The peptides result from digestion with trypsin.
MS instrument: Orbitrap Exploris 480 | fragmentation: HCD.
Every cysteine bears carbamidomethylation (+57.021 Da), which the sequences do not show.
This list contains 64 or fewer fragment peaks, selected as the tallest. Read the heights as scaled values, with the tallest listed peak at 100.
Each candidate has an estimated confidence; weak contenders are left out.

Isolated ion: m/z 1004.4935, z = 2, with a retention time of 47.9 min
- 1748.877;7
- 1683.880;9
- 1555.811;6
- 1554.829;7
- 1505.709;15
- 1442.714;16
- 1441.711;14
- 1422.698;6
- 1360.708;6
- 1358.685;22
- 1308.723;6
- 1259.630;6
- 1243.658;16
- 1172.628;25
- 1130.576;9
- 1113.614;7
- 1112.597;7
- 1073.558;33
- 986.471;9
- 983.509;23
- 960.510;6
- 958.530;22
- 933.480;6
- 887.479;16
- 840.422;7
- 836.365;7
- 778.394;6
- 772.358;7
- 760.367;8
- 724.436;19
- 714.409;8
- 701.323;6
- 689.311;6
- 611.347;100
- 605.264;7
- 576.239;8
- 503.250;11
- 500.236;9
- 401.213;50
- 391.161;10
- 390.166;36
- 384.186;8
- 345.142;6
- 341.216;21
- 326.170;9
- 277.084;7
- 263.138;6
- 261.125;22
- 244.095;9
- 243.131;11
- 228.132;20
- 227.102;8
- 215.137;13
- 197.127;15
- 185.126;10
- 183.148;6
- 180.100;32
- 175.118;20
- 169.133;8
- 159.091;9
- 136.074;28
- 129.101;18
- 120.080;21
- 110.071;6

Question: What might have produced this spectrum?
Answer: IM[Oxidation]ELM[Oxidation]DAVDAYIPIPER
Confidence in the match: 99%

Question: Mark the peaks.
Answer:
* 136.074 = imm(Y)
* 175.118 = y1
* 197.127 = b2-CH4SO
* 215.137 = internal EL-CO
* 227.102 = internal PE
* 243.131 = internal EL
* 261.125 = b2
* 277.084 = internal M[Oxidation]E
* 326.170 = b3-CH4SO
* 384.186 = y3-NH3
* 390.166 = b3
* 401.213 = y3
* 503.250 = b4
* 611.347 = y5
* 724.436 = y6
* 958.530 = y8
* 1073.558 = y9
* 1172.628 = y10
* 1243.658 = y11
* 1358.685 = y12
* 1505.709 = y13

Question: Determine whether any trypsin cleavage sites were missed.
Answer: The peptide contains none.